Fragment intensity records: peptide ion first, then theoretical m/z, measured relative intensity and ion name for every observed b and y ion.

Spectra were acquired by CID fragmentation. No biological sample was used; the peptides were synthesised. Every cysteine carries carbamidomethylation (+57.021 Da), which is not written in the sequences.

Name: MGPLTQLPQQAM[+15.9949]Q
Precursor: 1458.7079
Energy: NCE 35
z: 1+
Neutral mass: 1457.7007
#M/Z  Intensity  Annotation
718.319  100  y6
1312.639  27  b12
1165.603  24  b11
831.403  22  y7
1270.646  20  y11
1094.566  17  b10
1060.509  8  y9
959.461  6  y8
966.508  6  b9
741.396  5  b7
1327.667  2  y12
838.449  1  b8
$$$$

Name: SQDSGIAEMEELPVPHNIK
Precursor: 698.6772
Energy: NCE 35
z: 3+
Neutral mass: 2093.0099
#M/Z  Intensity  Annotation
939.967  100  y17 2+
882.453  21  y16 2+
804.473  19  y7
753.885  18  y13 2+
838.937  13  y15 2+
608.352  11  y5
810.427  5  y14 2+
588.262  4  b6
1177.468  4  b11
216.098  3  b2
402.740  3  y7 2+
718.366  3  y12 2+
304.679  2  y5 2+
331.125  2  b3
459.282  2  y8 2+
653.845  2  y11 2+
917.557  2  y8
418.157  1  b4
659.299  1  b7
788.342  1  b8
1290.552  1  b12
$$$$

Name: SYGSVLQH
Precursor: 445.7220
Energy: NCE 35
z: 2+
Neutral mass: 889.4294
#M/Z  Intensity  Annotation
640.341  100  y6
251.103  31  b2
397.219  12  y3
496.288  8  y4
583.320  7  y5
308.124  5  b3
395.156  4  b4
402.206  4  y7 2+
494.225  4  b5
284.135  2  y2
156.077  1  y1
607.309  1  b6
$$$$

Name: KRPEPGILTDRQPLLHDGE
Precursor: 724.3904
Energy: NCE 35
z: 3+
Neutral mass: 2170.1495
#M/Z  Intensity  Annotation
858.002  100  b15 2+
801.460  34  b14 2+
696.391  17  b12 2+
926.531  14  b16 2+
457.168  13  y4
830.936  10  y15 2+
943.984  10  y17 2+
632.362  9  b11 2+
608.352  8  b5
1107.616  8  b10
780.389  6  y7
511.299  5  b4
532.778  5  y9 2+
570.252  5  y5
640.815  4  y11 2+
697.357  3  y12 2+
778.457  3  b7
891.541  3  b8
285.203  2  b2
683.336  2  y6
753.899  2  y13 2+
1022.035  2  y18 2+
389.732  1  b7 2+
665.373  1  b6
744.918  1  b13 2+
1280.623  1  y11
$$$$

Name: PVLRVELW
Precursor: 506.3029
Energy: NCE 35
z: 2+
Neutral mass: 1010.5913
#M/Z  Intensity  Annotation
807.509  100  b7
815.477  51  y6
694.425  41  b6
404.258  30  b7 2+
205.097  28  y1
318.181  21  y2
347.716  10  b6 2+
197.128  9  b2
702.393  8  y5
466.314  7  b4
565.382  7  b5
914.546  7  y7
310.213  2  b3
447.224  2  y3
546.292  2  y4
233.660  1  b4 2+
$$$$

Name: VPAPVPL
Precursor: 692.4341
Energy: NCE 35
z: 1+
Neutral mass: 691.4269
#M/Z  Intensity  Annotation
464.287  100  b5
229.155  46  y2
425.276  30  y4
365.218  29  b4
593.366  17  y6
496.313  10  y5
268.166  8  b3
561.340  4  b6
197.128  3  b2
328.223  2  y3
$$$$

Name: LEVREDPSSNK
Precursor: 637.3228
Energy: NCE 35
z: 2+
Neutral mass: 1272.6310
#M/Z  Intensity  Annotation
742.373  100  b6
532.273  83  y5
516.259  26  y9 2+
627.346  4  b5
1127.533  4  b10
926.458  3  b8
1013.490  3  b9
348.188  2  y3
498.303  2  b4
261.156  1  y2
580.781  1  y10 2+
1031.512  1  y9
$$$$

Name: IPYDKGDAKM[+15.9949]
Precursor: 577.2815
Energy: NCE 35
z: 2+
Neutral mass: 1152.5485
#M/Z  Intensity  Annotation
520.740  100  y9 2+
494.759  19  b9 2+
789.378  19  b7
489.234  17  b4
365.185  16  y3
988.510  13  b9
472.213  12  y8 2+
537.234  11  y5
943.419  11  y8
665.329  8  y6
780.356  6  y7
617.329  4  b5
860.415  4  b8
1040.472  3  y9
166.053  2  y1
211.144  2  b2
294.148  2  y2
374.207  2  b3
480.212  2  y4
$$$$